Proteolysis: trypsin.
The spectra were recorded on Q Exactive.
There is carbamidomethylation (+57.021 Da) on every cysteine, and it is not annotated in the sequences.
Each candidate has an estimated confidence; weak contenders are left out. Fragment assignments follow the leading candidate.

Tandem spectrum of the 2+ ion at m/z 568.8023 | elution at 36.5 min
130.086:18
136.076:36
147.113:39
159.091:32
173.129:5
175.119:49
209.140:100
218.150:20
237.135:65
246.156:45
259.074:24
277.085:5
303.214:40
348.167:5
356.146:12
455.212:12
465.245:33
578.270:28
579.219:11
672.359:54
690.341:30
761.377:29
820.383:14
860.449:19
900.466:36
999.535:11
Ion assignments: 130.086 (y1-NH3), 147.113 (y1), 209.140 (a2), 218.150 (y2), 237.135 (b2), 348.167 (b3-H2O), 356.146 (int(PEQ[Deamidated])), 455.212 (int(EVPE)), 465.245 (b4), 672.359 (y6), 820.383 (b7), 900.466 (y8), 999.535 (y9)
Leading candidate: HVEVPEQ[Deamidated]VAK
Match probability: 95%
PTMs: deamidation on Q7
Calculated mass: 1135.5873 Da
Bonds covered: 6 of 9
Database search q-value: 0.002
Residues whose order the peaks leave open: E3-V4, P5-Q7